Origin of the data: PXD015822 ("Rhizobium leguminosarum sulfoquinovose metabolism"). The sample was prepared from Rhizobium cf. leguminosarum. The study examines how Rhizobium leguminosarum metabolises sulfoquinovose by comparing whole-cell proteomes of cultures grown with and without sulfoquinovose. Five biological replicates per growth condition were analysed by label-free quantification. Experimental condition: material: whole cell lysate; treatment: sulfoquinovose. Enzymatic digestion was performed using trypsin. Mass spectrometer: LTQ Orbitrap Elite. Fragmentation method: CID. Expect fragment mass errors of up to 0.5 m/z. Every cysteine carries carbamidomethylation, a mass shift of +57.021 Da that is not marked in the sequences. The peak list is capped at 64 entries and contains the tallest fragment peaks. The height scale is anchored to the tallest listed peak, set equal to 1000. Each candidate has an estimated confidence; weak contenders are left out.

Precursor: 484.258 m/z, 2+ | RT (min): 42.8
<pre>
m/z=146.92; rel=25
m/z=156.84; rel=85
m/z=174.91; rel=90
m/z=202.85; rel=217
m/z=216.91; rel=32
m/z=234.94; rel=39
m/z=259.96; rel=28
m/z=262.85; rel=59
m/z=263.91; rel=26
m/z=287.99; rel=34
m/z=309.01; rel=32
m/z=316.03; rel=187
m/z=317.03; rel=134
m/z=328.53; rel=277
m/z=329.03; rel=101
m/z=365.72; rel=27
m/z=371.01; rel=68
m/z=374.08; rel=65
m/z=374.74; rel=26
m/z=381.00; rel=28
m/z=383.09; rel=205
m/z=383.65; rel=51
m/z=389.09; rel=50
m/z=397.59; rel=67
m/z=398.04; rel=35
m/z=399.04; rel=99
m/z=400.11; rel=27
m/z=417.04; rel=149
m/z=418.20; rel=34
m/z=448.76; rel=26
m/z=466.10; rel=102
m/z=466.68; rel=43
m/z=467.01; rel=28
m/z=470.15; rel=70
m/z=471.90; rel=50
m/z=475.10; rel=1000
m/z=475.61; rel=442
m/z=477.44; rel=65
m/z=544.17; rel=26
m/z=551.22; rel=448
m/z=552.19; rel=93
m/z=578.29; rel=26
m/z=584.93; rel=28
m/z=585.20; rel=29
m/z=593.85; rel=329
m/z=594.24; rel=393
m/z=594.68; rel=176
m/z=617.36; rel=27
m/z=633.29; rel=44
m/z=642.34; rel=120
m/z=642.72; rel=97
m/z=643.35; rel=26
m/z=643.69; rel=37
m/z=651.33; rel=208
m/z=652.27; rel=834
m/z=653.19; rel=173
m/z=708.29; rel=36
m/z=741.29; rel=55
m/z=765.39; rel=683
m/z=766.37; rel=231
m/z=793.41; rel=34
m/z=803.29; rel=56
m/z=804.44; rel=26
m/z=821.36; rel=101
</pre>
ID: SDLTAYGLK, probability 99%
Chemical formula: C43H70N10O15
Explained intensity: 60%
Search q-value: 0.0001
Measured neutral mass: 966.501 Da
Peak assignments: y1 (146.92), y2 (259.96), y5 (551.22), y6 (652.27), y7 (765.39), y7++ (383.09), b2 (202.85), b3 (316.03), b4 (417.04), b6 (651.33), b7 (708.29), b8 (821.36), b4-H2O (399.04), b5-H2O (470.15), b6-H2O (633.29), b8-H2O (803.29), a2 (174.91), a3 (287.99), p-H2O++ (475.10), b4-H2O 13C (400.11), b4 13C (418.20), y5 13C (552.19), y6 13C (653.19), y7 13C (766.37), b8-H2O 13C (804.44)